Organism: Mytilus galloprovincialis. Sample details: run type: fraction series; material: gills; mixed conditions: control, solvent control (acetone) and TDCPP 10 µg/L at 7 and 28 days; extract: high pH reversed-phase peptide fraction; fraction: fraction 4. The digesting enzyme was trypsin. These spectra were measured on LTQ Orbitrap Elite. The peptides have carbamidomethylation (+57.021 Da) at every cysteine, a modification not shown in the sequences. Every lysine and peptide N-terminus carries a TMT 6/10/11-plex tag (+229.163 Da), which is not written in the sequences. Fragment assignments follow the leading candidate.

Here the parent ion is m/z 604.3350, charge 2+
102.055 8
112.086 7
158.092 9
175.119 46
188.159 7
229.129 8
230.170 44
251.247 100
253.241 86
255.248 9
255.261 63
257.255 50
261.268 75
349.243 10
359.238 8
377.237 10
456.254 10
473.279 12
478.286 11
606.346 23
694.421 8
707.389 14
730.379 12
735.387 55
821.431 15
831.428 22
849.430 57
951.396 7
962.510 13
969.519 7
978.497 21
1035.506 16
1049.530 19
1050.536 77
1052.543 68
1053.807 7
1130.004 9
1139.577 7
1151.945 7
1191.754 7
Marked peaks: 102.055: imm E, 112.086: imm R-NH3, 158.092: y1-NH3, 175.119: y1, 229.129: y2-NH3, 230.170: tag ion, 349.243: a1, 359.238: y3, 377.237: b1, 456.254: y4-NH3, 473.279: y4, 478.286: b2, 606.346: b3, 707.389: a4, 730.379: y6, 735.387: b4, 821.431: a5, 831.428: y7, 849.430: b5, 962.510: b6
Proposed sequence: FTQENIAR (near certain, 99%)
Mods: only the fixed ones; Molecular formula: C50[13C]4H87N14[15N]O16; Calculated monoisotopic mass: 1206.6560 Da; Precursor error: -0.4 ppm; Share of listed intensity explained: 38%; Bonds covered: 7 of 7; Protein's organism: Mytilus galloprovincialis; Residues the ladder does not order: none